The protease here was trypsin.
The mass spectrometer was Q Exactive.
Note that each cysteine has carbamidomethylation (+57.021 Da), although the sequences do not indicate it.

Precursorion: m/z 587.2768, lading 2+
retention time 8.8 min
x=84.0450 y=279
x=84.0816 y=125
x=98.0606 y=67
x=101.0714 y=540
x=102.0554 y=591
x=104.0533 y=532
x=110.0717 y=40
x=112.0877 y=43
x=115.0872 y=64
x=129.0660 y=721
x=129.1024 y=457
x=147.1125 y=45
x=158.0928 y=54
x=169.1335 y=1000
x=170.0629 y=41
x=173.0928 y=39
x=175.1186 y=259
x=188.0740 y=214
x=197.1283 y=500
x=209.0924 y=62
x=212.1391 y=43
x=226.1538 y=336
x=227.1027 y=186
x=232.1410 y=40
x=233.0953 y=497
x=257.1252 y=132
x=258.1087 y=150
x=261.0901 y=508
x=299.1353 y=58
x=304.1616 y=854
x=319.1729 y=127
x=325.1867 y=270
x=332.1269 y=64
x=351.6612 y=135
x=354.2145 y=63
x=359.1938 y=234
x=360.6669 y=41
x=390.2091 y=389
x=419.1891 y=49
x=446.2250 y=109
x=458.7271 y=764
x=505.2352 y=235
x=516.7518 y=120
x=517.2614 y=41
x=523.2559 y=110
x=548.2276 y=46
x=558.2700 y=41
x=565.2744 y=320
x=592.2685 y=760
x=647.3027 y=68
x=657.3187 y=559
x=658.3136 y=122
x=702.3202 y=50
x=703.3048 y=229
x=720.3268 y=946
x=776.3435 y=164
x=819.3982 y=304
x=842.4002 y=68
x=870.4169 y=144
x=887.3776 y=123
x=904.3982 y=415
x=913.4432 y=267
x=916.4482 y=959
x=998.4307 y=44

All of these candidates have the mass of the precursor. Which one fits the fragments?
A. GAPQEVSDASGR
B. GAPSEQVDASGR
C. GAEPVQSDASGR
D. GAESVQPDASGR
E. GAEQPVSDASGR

Option: C; peptide: GAEPVQSDASGR.

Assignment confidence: firm
Fragment matches:
* 175.1186 = y1+
* 232.1410 = y2+
* 319.1729 = y3+
* 390.2091 = y4+
* 505.2352 = y5+
* 592.2685 = y6+
* 720.3268 = y7+
* 360.6669 = y7++
* 819.3982 = y8+
* 916.4482 = y9+
* 458.7271 = y9++
* 129.0660 = b2+
* 258.1087 = b3+
* 158.0928 = y1-NH3+
* 702.3202 = y7-H2O+
* 703.3048 = y7-NH3+
* 351.6612 = y7-H2O++
* 101.0714 = a2+
* 169.1335 = int. PV-CO
* 197.1283 = int. PV
* 209.0924 = int. EP-H2O
* 227.1027 = int. EP
* 325.1867 = int. PVQ
* 84.0450 = immonium E-H2O
* 102.0554 = immonium E
* 112.0877 = immonium R-NH3
Probable co-eluting peptide: MEAGQPNSPDK, charge 2, m/z 587.26; its peaks: y1+ 147.1125, b2+ 261.0901, b3+ 332.1269, y3+ 359.1938, y4+ 446.2250, y6+ 657.3187, y8+ 842.4002, y9+ 913.4432